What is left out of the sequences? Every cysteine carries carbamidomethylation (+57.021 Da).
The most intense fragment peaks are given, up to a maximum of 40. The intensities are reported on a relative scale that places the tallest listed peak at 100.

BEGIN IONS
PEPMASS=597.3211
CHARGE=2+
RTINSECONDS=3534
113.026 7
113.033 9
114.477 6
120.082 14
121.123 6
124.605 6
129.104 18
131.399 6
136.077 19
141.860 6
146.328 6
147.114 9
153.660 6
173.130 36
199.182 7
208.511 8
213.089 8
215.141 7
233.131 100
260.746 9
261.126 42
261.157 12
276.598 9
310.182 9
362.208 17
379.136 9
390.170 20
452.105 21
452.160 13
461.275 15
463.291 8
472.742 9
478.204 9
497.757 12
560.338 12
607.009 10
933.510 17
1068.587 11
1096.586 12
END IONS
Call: PYEMLVVTNK (secure, 99%)
Mods: none
Molecular formula: C54H88N12O16S
Precursor error: +9.6 ppm
Explained intensity: 53%
Bonds covered: 8 of 9
From protein: Dematin (DMTN, Q08495)
Residues: 344-353
Protein's organism: Homo sapiens
Order not fixed by the main ion series: M4-L5
Marked peaks: y1-H2O = 129.104; immonium Y = 136.077; y1 = 147.114; a2 = 233.131; b2 = 261.126; y2 = 261.157; y3 = 362.208; b3 = 390.170; y4 = 461.275; y5 = 560.338; y8 = 933.510; y9 = 1096.586

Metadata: The sample analysed here came from Homo sapiens. The experiment used HCD for fragmentation.